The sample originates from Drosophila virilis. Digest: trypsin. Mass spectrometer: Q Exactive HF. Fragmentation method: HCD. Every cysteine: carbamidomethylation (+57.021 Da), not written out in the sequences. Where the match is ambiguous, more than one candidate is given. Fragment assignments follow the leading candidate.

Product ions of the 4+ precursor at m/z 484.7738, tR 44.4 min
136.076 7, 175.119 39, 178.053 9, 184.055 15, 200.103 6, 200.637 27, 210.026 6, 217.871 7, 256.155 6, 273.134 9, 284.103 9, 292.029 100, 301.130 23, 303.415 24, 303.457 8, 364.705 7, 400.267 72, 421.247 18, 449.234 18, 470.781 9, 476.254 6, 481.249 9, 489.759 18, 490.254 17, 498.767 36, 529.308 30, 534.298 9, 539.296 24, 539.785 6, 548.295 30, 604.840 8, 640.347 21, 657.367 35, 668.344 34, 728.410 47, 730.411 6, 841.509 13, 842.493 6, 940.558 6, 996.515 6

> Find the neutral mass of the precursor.
1935.066 Da, from (m/z − 1.00728) × 4.

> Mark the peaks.
y1 175.119
int(AQ) 200.103
y3²⁺ 200.637
y4-H2O²⁺ 256.155
y6²⁺ 364.705
y3 400.267
y7²⁺ 421.247
b8²⁺ 449.234
y8²⁺ 470.781
b9-H2O²⁺ 489.759
b9-NH3²⁺ 490.254
b9²⁺ 498.767
y4 529.308
b10-H2O²⁺ 539.296
b10-NH3²⁺ 539.785
b10²⁺ 548.295
b11²⁺ 604.840
y5 657.367
y6 728.410
y8 940.558
b9 996.515

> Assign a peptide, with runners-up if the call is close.
[Acetyl]-GTKRPNNSVVLAQEPKR
Confidence: 0.99
Also possible: none close

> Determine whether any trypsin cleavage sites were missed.
No cut occurred after K3 and K16, so the count is 2.

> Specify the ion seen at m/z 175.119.
The signal at m/z 175.119 is annotated y1: the last residue (R), charge 1+.

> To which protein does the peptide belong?
U5 small nuclear ribonucleoprotein 40 kDa protein (Dvir\GJ24581, B4LU69), residues 2 to 18.

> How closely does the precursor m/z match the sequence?
Error in ppm: +0.6 (calculated m/z 484.7735).